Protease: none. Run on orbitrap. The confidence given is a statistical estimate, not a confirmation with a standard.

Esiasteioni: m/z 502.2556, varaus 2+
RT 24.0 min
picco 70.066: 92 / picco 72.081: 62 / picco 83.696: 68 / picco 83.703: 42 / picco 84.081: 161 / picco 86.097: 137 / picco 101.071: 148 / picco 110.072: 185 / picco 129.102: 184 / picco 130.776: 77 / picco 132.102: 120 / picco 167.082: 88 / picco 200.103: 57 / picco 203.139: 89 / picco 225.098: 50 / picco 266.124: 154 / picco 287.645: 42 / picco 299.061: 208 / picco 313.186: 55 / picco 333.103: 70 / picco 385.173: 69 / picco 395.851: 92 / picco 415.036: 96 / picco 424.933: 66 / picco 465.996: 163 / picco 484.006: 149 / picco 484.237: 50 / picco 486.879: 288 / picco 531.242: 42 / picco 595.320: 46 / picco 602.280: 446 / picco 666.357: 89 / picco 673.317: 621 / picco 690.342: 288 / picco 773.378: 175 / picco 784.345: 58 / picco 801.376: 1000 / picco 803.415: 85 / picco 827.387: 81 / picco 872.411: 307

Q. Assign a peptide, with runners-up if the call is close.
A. HQHQAAQAL (confidence 0.99)

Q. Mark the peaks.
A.
132.102	y1
203.139	y2
266.124	b2
531.242	b4
602.280	b5
673.317	b6
801.376	b7
872.411	b8
313.186	y3-18
385.173	b3-18
784.345	b7-17
773.378	a7
200.103	int(QA)
86.097	immonium L/I
101.071	immonium Q
110.072	immonium H

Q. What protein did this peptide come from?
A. Ataxin-2 (ATXN2, Q99700), residues 1174 to 1182.

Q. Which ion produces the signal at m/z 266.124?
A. The signal at m/z 266.124 is annotated b2: the first 2 residues (HQ), charge 1+.